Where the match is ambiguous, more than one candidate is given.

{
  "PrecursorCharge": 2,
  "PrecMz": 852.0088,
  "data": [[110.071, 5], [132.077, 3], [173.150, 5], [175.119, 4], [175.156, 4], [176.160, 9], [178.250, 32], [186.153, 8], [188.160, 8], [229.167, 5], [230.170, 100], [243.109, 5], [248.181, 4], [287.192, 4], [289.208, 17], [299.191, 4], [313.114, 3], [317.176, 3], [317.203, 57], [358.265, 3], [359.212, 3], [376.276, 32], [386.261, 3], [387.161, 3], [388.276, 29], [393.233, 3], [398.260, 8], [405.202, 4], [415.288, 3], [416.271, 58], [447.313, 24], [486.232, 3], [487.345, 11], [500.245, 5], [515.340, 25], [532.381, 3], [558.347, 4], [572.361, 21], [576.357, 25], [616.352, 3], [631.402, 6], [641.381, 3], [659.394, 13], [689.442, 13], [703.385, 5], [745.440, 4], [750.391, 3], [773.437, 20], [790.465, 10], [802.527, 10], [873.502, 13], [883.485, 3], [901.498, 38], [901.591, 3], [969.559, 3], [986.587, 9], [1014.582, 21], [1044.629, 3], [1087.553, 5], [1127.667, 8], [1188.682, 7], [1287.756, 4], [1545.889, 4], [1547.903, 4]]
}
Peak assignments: {"230.170": "tag ion", "243.109": "internal-NQ", "289.208": "a1", "317.203": "b1", "358.265": "y1-H2O", "376.276": "y1", "387.161": "internal-GSNQ", "388.276": "a2", "398.260": "b2-H2O", "416.271": "b2", "447.313": "y2", "487.345": "a3", "515.340": "b3", "558.347": "y3-H2O", "572.361": "b4", "576.357": "y3", "631.402": "a5", "641.381": "b5-H2O", "659.394": "b5", "689.442": "y4", "745.440": "a6", "773.437": "b6", "802.527": "y5", "873.502": "a7", "883.485": "b7-H2O", "901.498": "b7", "986.587": "a8", "1014.582": "b8", "1044.629": "y7", "1127.667": "b9", "1188.682": "y9", "1287.756": "y10"}
Leading candidate: [+229.1629]-SVVGSNQLIEAK[+229.1629] (99%)
Mods: a TMT 6/10/11-plex tag on the N-terminus and a TMT 6/10/11-plex tag on K12
Explained intensity: 78%
Cleavages seen: 11 of 11
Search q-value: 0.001
From protein: Septin-2 (SEPTIN2, Q15019)
Stretches of unproven order: none

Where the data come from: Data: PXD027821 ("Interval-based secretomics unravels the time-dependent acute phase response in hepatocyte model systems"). Sample organism: Homo sapiens. Recorded for this sample: material: secretome (cell culture supernatant). Protease used: trypsin. Data were collected on Q Exactive.